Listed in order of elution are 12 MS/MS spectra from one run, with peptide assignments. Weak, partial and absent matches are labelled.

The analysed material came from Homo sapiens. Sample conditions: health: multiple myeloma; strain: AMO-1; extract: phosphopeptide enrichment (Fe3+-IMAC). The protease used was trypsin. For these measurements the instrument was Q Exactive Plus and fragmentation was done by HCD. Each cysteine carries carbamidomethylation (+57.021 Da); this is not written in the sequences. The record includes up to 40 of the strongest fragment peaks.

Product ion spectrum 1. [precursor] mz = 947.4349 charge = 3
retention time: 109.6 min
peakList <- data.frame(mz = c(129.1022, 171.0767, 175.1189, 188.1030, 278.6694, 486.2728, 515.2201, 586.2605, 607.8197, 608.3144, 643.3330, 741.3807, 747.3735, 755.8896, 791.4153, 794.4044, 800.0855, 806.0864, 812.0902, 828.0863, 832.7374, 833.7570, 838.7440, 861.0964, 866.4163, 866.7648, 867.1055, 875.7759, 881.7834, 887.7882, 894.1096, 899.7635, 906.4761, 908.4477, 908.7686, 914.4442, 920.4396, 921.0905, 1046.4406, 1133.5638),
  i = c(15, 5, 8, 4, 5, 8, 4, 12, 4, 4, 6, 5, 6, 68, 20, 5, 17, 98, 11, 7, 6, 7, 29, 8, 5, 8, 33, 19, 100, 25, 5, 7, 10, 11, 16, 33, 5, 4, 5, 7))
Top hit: SGT[+79.9663]PPRQGSITS[+79.9663]PQANEQSVTPQRR isolated at M+1
Estimated confidence: unlikely, 20%
Alternative assignments: S[+79.9663]GTPPRQGSITS[+79.9663]PQANEQSVTPQRR isolated at M+1, unlikely, 20%; S[+79.9663]GT[+79.9663]PPRQGSITSPQANEQSVTPQRR isolated at M+1, unlikely, 15%; SGT[+79.9663]PPRQGS[+79.9663]ITSPQANEQSVTPQRR isolated at M+1, unlikely, 10%
The fragments leave the site open.
Fragment ions, assuming the first:
ion	m/z
y13(2+)	755.8896
prec-98(3+)	914.4442
y22(3+)	838.7440
y8(2+)	486.2728
y1	175.1189
y13-17(2+)	747.3735
y11(2+)	643.3330
y4(2+)	278.6694
y10(2+)	607.8197

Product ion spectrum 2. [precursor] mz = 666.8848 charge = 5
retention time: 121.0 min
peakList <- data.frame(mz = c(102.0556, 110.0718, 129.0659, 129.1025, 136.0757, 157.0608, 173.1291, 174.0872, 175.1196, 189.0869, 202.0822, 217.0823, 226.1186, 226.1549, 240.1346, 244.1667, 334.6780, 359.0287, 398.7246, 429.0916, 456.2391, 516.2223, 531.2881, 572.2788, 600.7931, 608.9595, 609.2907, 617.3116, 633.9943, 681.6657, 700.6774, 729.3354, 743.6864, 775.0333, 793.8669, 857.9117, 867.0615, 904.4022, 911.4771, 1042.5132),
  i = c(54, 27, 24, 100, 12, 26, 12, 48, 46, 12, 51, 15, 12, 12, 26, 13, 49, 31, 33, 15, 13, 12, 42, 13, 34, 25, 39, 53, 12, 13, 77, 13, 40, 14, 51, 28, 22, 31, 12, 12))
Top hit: NSS[+79.9663]TDQGSDEEGSLQKEQESAMDKHNLER isolated at M+1
Estimated confidence: unlikely, 30%
Alternative assignments: NSSTDQGSDEEGS[+79.9663]LQKEQESAMDKHNLER isolated at M+1, unlikely, 30%; NSSTDQGS[+79.9663]DEEGSLQKEQESAMDKHNLER isolated at M+1, unlikely, 25%; NSST[+79.9663]DQGSDEEGSLQKEQESAMDKHNLER isolated at M+1, unlikely, 15%
The fragments leave the site open.
Fragment ions, assuming the first:
ion	m/z
y18(3+)	700.6774
imm(E)	102.0556
b2	202.0822
y13(2+)	793.8669
y5(2+)	334.6780
a2	174.0872
y1	175.1196
y4	531.2881
y19(3+)	743.6864
y10(2+)	600.7931
y6(2+)	398.7246
y14(2+)	857.9117
imm(H)	110.0718
internal TD	217.0823
y17(3+)	681.6657
y14(3+)	572.2788
y7(2+)	456.2391
y8	1042.5132
y7	911.4771
internal TD-28	189.0869

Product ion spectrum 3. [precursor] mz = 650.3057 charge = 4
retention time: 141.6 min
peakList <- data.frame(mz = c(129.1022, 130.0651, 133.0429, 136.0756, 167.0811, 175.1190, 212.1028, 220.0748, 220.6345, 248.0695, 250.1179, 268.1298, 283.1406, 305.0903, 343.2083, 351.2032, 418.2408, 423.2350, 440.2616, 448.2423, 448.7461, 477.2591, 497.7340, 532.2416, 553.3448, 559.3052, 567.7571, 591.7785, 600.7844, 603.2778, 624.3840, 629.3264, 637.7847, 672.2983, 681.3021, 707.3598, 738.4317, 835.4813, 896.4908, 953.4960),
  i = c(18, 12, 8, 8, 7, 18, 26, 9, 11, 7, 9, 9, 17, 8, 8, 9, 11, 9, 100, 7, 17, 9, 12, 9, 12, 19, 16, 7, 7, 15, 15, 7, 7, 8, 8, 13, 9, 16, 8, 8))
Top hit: AS[+79.9663]PGHSPHYFAASSPTSPNALPPAR isolated at M+1
Estimated confidence: possible, 45%
Alternative assignments: ASPGHS[+79.9663]PHYFAASSPTSPNALPPAR isolated at M+1, possible, 45%
The fragments leave the site open.
Fragment ions, assuming the first:
ion	m/z
y4	440.2616
internal PN	212.1028
y1	175.1190
internal PNA	283.1406
b11-98(2+)	567.7571
y8	835.4813
b12-98(2+)	603.2778
y6	624.3840
y5	553.3448
y4(2+)	220.6345
y8(2+)	418.2408
y7	738.4317
y4-17	423.2350
b10-98(2+)	532.2416
y3	343.2083
imm(Y)	136.0756

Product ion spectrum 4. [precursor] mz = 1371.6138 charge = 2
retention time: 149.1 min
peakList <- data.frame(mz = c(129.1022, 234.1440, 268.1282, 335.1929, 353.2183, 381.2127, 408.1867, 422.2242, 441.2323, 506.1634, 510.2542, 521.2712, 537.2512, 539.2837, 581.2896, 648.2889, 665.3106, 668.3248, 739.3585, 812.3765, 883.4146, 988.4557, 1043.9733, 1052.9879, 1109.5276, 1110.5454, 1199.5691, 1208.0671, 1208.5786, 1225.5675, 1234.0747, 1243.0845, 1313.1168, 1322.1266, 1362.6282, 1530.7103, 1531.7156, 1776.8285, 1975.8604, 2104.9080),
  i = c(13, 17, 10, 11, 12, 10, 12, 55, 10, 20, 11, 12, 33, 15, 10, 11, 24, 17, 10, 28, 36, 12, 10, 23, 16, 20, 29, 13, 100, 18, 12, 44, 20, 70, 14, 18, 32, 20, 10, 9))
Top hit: SAS[+79.9663]PTIEAQGTSPAHDNIAFQDSTSK isolated at M+2
Estimated confidence: possible, 60%
Alternative assignments: SAS[+79.9663]PTIEAQ[+0.9840]GTSPAHDNIAFQDSTSK isolated at M+1, unlikely, 30%
The extra dalton could be deamidation or an isotope peak.
Fragment ions, assuming the first:
ion	m/z
y23(2+) M+1	1208.5786
y4	422.2242
y8	883.4146
y5	537.2512
y14 M+1	1531.7156
y23-17(2+)	1199.5691
y7	812.3765
y6	665.3106
y10	1110.5454
b5-18	506.1634
y11	1225.5675
y14	1530.7103
b7-98	668.3248
y2	234.1440
b6-98	539.2837
y12	1362.6282
y23(2+)	1208.0671
y1-18	129.1022
y6-17	648.2889
y3	335.1929
y20-17(2+)	1043.9733
b8-98	739.3585
internal PTIE	441.2323

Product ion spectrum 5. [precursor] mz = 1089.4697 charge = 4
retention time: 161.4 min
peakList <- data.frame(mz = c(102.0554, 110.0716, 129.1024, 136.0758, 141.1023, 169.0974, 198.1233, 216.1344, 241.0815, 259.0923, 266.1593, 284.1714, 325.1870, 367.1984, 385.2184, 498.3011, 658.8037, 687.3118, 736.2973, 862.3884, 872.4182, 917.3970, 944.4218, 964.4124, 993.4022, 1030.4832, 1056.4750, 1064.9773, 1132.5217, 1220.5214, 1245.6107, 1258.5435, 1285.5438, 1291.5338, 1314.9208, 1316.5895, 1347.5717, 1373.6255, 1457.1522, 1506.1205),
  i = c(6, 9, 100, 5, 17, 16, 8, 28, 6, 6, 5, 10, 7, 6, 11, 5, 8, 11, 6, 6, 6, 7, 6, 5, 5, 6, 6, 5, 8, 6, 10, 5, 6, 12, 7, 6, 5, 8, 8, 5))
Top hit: SKPAPSESAGYGIPLKDGDEKT[+79.9663]DEEAEGPYS[+79.9663]DNEMLTHK isolated at M+2
Estimated confidence: probable, 85%
Fragment ions:
ion	m/z
y1-18	129.1024
b2	216.1344
internal PA-28	141.1023
internal PA	169.0974
y34(3+)	1291.5338
y12-98(2+)	687.3118
y3	385.2184
y2	284.1714
b13	1245.6107
imm(H)	110.0716
b12	1132.5217
y12-98	1373.6255
y11-98(2+)	658.8037
b2-18	198.1233
y11-98	1316.5895
internal EE-18	241.0815
b4-17	367.1984
internal EE	259.0923
y12(2+)	736.2973
y9-98	1056.4750
y7	872.4182
imm(E)	102.0554
y36(3+)	1347.5717
y25(2+)	1506.1205
y4	498.3011
imm(Y)	136.0758
y2-18	266.1593

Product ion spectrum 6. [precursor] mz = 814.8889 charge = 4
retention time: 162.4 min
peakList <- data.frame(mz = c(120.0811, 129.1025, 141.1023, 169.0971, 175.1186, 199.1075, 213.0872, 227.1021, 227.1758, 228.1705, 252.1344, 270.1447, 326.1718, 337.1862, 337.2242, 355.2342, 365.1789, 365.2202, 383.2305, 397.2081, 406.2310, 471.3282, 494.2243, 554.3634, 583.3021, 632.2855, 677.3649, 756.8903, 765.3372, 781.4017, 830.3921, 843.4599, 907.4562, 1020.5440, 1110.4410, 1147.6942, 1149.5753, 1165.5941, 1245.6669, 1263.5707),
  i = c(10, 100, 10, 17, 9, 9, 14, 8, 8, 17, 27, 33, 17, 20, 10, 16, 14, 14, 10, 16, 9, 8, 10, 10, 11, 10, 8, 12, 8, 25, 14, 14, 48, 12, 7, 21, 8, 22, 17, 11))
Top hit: VKPPPS[+79.9663]PTTEGPSLQPDLAPEEAAGT[+79.9663]QRPK isolated at M+1
Estimated confidence: possible, 40%
Alternative assignments: VKPPPSPTTEGPS[+79.9663]LQPDLAPEEAAGT[+79.9663]QRPK isolated at M+1, unlikely, 5%
The fragments leave the site open.
Fragment ions, assuming the first:
ion	m/z
y1-18	129.1025
y15-98(2+)	781.4017
y11-98	1165.5941
b2	228.1705
y15(2+)	830.3921
y11-98(2+)	583.3021
y11	1263.5707
y11(2+)	632.2855

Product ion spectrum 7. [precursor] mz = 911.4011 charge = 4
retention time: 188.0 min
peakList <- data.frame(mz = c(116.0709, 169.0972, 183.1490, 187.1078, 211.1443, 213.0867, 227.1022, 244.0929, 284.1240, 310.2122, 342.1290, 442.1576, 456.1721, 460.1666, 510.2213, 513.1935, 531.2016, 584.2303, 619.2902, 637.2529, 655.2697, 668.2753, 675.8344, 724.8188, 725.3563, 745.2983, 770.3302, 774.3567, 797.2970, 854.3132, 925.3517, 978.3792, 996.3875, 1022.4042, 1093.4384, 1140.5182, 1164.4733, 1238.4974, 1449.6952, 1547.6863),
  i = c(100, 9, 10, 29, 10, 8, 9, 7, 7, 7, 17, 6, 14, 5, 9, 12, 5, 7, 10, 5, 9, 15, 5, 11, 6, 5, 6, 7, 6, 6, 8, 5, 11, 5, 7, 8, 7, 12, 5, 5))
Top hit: SGSGPS[+79.9663]LKGEEEPLVASEDGAVDAPAPDEPEGGDGAAP isolated at M+1
Estimated confidence: unlikely, 25%
Alternative assignments: SGS[+79.9663]GPSLKGEEEPLVASEDGAVDAPAPDEPEGGDGAAP isolated at M+1, unlikely, 20%; S[+79.9663]GSGPSLKGEEEPLVASEDGAVDAPAPDEPEGGDGAAP isolated at M+1, unlikely, 10%
The fragments leave the site open.
Fragment ions, assuming the first:
ion	m/z
y1	116.0709
y2	187.1078
internal PDE	342.1290
b13(2+)	668.2753
internal PEGGD	456.1721
b12	1238.4974
internal PEGGDG	513.1935
y11-18	996.3875
b14(2+)	724.8188
internal PL	211.1443
internal PL-28	183.1490
b13-98(2+)	619.2902
internal EP	227.1022
internal PAPDE	510.2213
y8-18	655.2697
y2-18	169.0972
internal PD	213.0867
b12-98	1140.5182
b15(2+)	774.3567
y12-18	1093.4384
internal DGA	244.0929
y13-18	1164.4733
internal PLV	310.2122
internal DAP	284.1240
b15-98(2+)	725.3563
y9	770.3302
b14-98(2+)	675.8344
b15	1547.6863

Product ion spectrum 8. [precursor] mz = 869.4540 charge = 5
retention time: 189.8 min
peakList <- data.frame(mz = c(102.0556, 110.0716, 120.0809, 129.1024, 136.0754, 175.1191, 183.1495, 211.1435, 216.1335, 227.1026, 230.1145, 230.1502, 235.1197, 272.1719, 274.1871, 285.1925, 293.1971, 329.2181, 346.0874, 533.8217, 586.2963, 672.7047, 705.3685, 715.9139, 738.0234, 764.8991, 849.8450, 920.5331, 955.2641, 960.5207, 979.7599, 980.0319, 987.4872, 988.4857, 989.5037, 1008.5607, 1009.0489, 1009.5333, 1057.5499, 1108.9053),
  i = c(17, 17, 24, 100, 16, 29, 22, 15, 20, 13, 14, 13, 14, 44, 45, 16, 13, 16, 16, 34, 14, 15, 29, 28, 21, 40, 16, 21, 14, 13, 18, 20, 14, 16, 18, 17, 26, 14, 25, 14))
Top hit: KTVPLFPHPPVPSLSTSESKPPPQPS[+79.9663]PPTS[+79.9663]PVRTPLEVR isolated at M+2
Estimated confidence: possible, 45%
Alternative assignments: KTVPLFPHPPVPSLSTSESKPPPQPS[+79.9663]PPT[+79.9663]SPVRTPLEVR isolated at M+2, unlikely, 5%
The fragments leave the site open.
Fragment ions, assuming the first:
ion	m/z
y2	274.1871
y13(2+)	764.8991
y9(2+)	533.8217
y1	175.1191
y13-98(2+)	715.9139
y19-98(2+)	1057.5499
imm(F)	120.0809
b8	920.5331
y19(3+)	738.0234
imm(E)	102.0556
imm(H)	110.0716
b3	329.2181
b2	230.1502

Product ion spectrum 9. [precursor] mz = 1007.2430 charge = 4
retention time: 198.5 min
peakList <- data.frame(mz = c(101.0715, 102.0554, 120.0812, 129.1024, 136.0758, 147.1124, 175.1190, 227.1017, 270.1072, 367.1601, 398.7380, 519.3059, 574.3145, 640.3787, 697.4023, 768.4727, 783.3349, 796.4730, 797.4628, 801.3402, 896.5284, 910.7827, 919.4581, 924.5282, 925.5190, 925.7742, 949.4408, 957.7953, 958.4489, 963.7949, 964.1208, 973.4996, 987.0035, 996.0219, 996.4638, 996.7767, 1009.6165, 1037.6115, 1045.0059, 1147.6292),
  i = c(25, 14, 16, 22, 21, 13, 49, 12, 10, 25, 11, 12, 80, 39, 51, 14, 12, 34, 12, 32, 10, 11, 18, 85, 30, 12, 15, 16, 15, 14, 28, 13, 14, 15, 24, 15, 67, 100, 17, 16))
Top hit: RVVLGDGVQLPPGDYSTT[+79.9663]PGGTLFSTT[+79.9663]PGGTRIIYDR isolated at M+2
Estimated confidence: unlikely, 25%
Alternative assignments: RVVLGDGVQLPPGDYSTT[+79.9663]PGGTLFS[+79.9663]TTPGGTRIIYDR isolated at M+2, unlikely, 15%; RVVLGDGVQLPPGDYS[+79.9663]TTPGGTLFSTT[+79.9663]PGGTRIIYDR isolated at M+2, unlikely, 10%; RVVLGDGVQLPPGDYSTT[+79.9663]PGGT[+79.9663]LFSTTPGGTRIIYDR isolated at M+2, unlikely, 5%
The fragments leave the site open.
Fragment ions, assuming the first:
ion	m/z
b10	1037.6115
b9	924.5282
y10(2+)	574.3145
a10	1009.6165
b7	697.4023
y1	175.1190
b6	640.3787
b8	796.4730
internal PPGD	367.1601
imm(Q)	101.0715
imm(Y)	136.0758
y19(2+)	1045.0059
y10	1147.6292
imm(F)	120.0812
y19-98(2+)	996.0219
a8	768.4727
b10(2+)	519.3059
b8(2+)	398.7380
a9	896.5284
internal PGD	270.1072

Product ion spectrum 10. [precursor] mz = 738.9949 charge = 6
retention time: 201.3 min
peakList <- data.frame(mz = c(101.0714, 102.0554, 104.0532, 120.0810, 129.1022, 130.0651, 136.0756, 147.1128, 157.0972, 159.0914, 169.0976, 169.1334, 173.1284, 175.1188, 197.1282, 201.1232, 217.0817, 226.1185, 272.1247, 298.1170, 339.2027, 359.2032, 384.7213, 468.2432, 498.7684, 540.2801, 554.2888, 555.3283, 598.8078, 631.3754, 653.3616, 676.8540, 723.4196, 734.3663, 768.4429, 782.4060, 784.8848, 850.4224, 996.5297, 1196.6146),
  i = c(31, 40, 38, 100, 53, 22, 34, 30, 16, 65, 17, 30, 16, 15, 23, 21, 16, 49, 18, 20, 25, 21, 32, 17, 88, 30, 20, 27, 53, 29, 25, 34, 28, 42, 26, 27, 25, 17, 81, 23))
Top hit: LSNPQIEWQNS[+79.9663]TIDSEDGEQFDNMTDGVAEPMHGSLAGVK isolated at M+2
Estimated confidence: unlikely, 35%
Alternative assignments: LSNPQIEWQNSTIDS[+79.9663]EDGEQFDNMTDGVAEPMHGSLAGVK isolated at M+2, unlikely, 30%; LSNPQIEWQNST[+79.9663]IDSEDGEQFDNMTDGVAEPMHGSLAGVK isolated at M+2, unlikely, 15%
The fragments leave the site open.
Fragment ions, assuming the first:
ion	m/z
imm(F)	120.0810
y10(2+)	498.7684
y10	996.5297
imm(W)	159.0914
y1-18	129.1022
y12(2+)	598.8078
internal PQ	226.1185
y15(2+)	734.3663
imm(E)	102.0554
imm(M)	104.0532
y14(2+)	676.8540
y8(2+)	384.7213
imm(Q)	101.0714
b5	540.2801
y1	147.1128
y7	631.3754
b7	782.4060
y8	768.4429
y16(2+)	784.8848
b6	653.3616
internal PQI	339.2027
y12	1196.6146
b2	201.1232
y11-18(2+)	554.2888
internal DGV	272.1247
internal PQIE	468.2432
a2	173.1284
internal GV	157.0972
internal SE	217.0817

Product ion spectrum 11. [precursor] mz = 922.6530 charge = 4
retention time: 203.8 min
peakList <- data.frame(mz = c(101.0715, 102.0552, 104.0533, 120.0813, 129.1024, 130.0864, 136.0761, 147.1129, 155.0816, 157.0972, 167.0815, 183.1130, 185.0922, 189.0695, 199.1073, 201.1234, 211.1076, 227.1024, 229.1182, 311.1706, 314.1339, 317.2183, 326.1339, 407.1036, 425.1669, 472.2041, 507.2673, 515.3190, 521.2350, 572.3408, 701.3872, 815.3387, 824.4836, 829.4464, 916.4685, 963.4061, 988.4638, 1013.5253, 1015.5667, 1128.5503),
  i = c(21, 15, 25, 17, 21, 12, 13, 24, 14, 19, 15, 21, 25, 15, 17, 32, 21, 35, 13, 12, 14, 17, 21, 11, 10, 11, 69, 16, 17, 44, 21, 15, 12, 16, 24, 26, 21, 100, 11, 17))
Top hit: EVDPSTGELQS[+79.9663]LQMPES[+79.9663]EGPSSLDPSQEGPTGLK isolated at M+1
Estimated confidence: unlikely, 15%
Alternative assignments: EVDPSTGELQS[+79.9663]LQMPESEGPS[+79.9663]SLDPSQEGPTGLK isolated at M+1, unlikely, 15%; EVDPSTGELQS[+79.9663]LQMPESEGPSS[+79.9663]LDPSQEGPTGLK isolated at M+1, unlikely, 15%; EVDPSTGELQSLQMPES[+79.9663]EGPS[+79.9663]SLDPSQEGPTGLK isolated at M+1, unlikely, 10%
The fragments leave the site open.
Fragment ions, assuming the first:
ion	m/z
y10	1013.5253
y10(2+)	507.2673
y6	572.3408
internal PE	227.1024
a2	201.1234
internal PS	185.0922
imm(M)	104.0533
y9	916.4685
y1	147.1129
b3-18	326.1339
y7	701.3872
imm(Q)	101.0715
y1-18	129.1024
b2-18	211.1076
internal PS-28	157.0972
internal PT	199.1073
y11	1128.5503
y3	317.2183
y8	829.4464
y5	515.3190
b8	815.3387
a1	102.0552
internal PS-18	167.0815
internal GP	155.0816
b2	229.1182
y1-17	130.0864
internal PSTGE	472.2041

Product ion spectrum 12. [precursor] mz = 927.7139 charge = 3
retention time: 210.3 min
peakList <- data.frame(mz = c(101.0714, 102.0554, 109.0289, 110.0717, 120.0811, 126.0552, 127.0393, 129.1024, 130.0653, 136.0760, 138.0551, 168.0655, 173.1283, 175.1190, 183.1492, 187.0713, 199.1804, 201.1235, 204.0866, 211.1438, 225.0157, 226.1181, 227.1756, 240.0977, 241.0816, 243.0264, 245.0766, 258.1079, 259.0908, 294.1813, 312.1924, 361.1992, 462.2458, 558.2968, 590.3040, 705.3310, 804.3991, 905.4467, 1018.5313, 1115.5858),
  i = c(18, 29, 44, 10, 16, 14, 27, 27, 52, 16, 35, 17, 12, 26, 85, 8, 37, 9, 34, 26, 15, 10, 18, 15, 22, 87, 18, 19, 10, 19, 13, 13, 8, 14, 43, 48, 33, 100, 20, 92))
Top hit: ILDEDS[+79.9663]WS[+79.9663]DGEQEPITVDQTWR isolated at M+2
Estimated confidence: probable, 90%
Fragment ions:
ion	m/z
y7	905.4467
y9	1115.5858
y5	705.3310
y4	590.3040
a2	199.1804
y6	804.3991
imm(E)	102.0554
y1	175.1190
y8	1018.5313
internal PIT-18	294.1813
imm(Q)	101.0714
b2	227.1756
y9(2+)	558.2968
internal PIT	312.1924
y2	361.1992
y3	462.2458